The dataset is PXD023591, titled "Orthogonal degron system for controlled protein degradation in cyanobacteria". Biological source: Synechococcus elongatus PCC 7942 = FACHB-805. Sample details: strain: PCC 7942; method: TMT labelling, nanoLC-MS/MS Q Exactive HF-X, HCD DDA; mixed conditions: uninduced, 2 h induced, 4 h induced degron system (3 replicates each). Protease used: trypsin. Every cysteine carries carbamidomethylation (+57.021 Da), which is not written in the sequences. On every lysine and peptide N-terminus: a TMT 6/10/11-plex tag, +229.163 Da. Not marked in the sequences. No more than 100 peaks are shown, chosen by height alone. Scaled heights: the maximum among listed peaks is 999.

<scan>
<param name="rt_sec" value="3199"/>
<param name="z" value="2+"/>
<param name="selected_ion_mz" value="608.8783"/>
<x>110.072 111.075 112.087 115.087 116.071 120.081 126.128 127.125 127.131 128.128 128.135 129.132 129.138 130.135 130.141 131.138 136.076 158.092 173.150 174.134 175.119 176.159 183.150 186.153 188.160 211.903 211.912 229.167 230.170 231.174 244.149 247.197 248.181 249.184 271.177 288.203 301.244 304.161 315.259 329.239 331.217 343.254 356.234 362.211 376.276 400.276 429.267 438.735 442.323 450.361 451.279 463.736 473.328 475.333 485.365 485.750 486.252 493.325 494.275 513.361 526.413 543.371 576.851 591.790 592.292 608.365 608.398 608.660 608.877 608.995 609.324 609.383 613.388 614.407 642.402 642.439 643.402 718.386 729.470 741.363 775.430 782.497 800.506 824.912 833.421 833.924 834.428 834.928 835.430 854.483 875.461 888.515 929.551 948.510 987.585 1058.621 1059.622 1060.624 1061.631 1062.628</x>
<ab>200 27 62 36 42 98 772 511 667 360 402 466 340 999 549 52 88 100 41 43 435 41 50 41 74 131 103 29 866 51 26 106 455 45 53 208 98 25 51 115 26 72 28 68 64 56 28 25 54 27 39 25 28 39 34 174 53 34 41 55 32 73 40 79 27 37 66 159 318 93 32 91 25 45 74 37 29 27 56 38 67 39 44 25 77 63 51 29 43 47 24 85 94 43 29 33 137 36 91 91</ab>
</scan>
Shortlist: {"VITVSAELR": "99%"}
Monoisotopic mass: 1215.7390 Da
Precursor error: +2.5 ppm
Bond coverage: 8 of 8
Protein's organism: Synechococcus elongatus
Stretches of unproven order: none
Assigned peaks: reporter ion 130.14, whole tag 230.17, reporter ion 126.13, reporter ion 127.13, reporter ion 130.14, reporter ion 127.13, reporter ion 129.13, y1+ 175.12, reporter ion 128.14, reporter ion 128.13, reporter ion 129.14, precursor++ 608.88, y2+ 288.20, b1+ 329.24, y1-NH3+ 158.09, a1+ 301.24, b7+ 929.55, precursor++ isotope 609.38, y8+ 888.52, b3+ 543.37, y7+ 775.43, imm. R-NH3 112.09, b5+ 729.47, b2+ 442.32, y2-NH3+ 271.18, reporter ion 131.14, whole tag isotope 231.17, b6+ 800.51, b6-H2O+ 782.50, b4+ 642.44